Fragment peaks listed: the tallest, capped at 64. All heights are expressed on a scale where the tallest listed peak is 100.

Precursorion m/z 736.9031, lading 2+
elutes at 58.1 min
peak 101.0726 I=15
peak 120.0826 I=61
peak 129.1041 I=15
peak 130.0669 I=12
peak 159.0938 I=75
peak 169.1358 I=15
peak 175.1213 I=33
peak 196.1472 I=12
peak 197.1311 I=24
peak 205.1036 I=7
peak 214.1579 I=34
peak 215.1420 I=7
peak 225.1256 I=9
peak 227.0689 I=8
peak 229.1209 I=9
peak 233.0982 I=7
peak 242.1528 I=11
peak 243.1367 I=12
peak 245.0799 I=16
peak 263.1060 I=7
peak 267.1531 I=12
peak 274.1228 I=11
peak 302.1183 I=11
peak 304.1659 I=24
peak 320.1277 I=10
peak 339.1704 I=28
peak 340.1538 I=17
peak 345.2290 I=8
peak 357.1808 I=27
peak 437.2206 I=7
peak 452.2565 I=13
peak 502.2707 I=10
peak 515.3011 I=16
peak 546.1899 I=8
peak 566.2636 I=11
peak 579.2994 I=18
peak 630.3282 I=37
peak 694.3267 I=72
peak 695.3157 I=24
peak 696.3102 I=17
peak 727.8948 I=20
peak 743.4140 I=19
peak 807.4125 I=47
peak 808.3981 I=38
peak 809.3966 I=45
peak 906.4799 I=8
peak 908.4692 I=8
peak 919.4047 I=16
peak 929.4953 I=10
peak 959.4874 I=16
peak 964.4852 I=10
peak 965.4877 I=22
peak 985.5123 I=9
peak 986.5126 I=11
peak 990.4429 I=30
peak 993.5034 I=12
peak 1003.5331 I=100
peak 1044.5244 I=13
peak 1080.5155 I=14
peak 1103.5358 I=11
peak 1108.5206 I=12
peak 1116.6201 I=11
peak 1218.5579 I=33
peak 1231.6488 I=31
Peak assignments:
175.1213: y1
304.1659: y2
694.3267: y5
807.4125: y6
906.4799: y7
1003.5331: y8
502.2707: y8++
1116.6201: y9
1231.6488: y10
242.1528: b2
357.1808: b3
986.5126: y8-NH3
225.1256: b2-NH3
339.1704: b3-H2O
340.1538: b3-NH3
452.2565: b4-H2O
101.0726: a1
214.1579: a2
727.8948: precursor-H2O++
169.1358: int PV-CO
197.1311: int PV
227.0689: int DE-H2O
229.1209: int ID
245.0799: int DE
120.0826: F immonium
Candidate peptides: {"QIDLPVIFQDER": "99%"}
PTMs: none; Error: +16.7 ppm; Share of listed intensity explained: 50%; Bond coverage: 8 of 11; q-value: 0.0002
Another precursor seems to contribute: FFVDHSADAIDWLDSM[Oxidation]GIR [z=3] - y3 345.2290, y5 579.2994, b8 919.4047, b9 990.4429, b10 1103.5358, y9 1108.5206, b11 1218.5579

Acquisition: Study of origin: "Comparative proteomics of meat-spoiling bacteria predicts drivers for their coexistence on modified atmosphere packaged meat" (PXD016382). Conditions of this sample: material: bacterial cells; medium: meat simulation medium; time: exponential growth phase. The protease used was trypsin. The peptide ions were fragmented by HCD; the mass spectrometer was Q Exactive HF-X.